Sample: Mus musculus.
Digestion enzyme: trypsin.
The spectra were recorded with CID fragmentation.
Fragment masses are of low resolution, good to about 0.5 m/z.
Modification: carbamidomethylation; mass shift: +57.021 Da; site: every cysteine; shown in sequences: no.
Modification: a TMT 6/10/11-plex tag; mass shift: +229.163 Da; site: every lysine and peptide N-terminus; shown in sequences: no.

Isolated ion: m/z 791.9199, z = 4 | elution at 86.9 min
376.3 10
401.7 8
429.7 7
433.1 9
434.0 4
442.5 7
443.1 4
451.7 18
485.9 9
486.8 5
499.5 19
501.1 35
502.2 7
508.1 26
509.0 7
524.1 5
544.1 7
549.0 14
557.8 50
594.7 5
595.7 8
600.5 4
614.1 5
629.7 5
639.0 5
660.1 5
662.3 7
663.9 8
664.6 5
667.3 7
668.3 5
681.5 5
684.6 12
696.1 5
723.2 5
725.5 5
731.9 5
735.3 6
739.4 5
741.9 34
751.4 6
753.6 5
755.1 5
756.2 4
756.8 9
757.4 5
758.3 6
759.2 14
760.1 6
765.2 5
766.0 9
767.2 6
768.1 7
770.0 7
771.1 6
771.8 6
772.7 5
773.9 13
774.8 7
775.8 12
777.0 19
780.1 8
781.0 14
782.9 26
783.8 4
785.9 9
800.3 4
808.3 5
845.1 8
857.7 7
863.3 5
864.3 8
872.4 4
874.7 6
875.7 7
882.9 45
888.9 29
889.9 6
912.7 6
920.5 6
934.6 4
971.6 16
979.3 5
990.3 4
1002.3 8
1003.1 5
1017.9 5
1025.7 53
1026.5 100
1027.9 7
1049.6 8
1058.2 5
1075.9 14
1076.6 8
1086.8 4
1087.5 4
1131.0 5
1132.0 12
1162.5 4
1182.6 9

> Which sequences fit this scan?
VGDYHTLVPEEFEQEIGVQQIVIHR (firm)

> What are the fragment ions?
451.7 (b6++) | 501.1 (b3) | 502.2 (b3 isotope) | 508.1 (b7++) | 557.8 (b8++) | 684.6 (y17+++) | 766.0 (y13-H2O++) | 864.3 (b13-H2O++) | 888.9 (y22+++) | 1002.3 (b15++) | 1026.5 (y17++) | 1049.6 (y9) | 1075.9 (y18++) | 1132.0 (y19++) | 1182.6 (y20++)

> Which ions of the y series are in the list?
y9, y17, y18, y19, y20 and y22.

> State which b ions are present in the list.
b3, b6, b7, b8 and b15.